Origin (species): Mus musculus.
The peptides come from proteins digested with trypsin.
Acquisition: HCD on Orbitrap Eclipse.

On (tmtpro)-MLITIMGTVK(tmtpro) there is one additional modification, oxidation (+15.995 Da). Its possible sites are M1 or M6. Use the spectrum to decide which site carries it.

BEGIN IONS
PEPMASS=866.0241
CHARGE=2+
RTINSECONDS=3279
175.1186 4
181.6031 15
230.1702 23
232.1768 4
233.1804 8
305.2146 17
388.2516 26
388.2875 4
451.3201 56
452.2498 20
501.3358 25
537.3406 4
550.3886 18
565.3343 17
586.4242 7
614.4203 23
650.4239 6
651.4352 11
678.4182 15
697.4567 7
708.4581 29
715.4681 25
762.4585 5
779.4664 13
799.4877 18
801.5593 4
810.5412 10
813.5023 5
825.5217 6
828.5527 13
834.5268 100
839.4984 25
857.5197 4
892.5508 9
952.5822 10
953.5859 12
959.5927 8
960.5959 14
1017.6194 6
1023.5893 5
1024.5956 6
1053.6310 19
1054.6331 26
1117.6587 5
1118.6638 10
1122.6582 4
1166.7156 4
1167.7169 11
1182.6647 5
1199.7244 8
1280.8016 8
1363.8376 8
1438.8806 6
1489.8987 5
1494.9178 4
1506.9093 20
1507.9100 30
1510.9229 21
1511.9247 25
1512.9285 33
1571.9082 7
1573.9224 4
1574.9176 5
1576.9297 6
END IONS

M1 is the site: (tmtpro)-M(ox)LITIMGTVK(tmtpro). M1 fits b1 at 452.2498, y5 at 839.4984 and y7 at 1053.6310; the alternative, M6, fails to.

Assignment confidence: 0.99
Peak labels: 305.21 -> tag ion, 451.32 -> y1, 452.25 -> b1, 501.34 -> b2-CH4SO, 537.34 -> a2, 550.39 -> y2, 565.33 -> b2, 614.42 -> b3-CH4SO, 650.42 -> a3, 651.44 -> y3, 678.42 -> b3, 708.46 -> y4, 715.47 -> b4-CH4SO, 779.47 -> b4, 828.55 -> b5-CH4SO, 839.50 -> y5, 892.55 -> b5, 952.58 -> y6, 953.59 -> y6 isotope, 959.59 -> b6-CH4SO, 1023.59 -> b6, 1024.60 -> b6 isotope, 1053.63 -> y7, 1117.66 -> b8-CH4SO, 1166.72 -> y8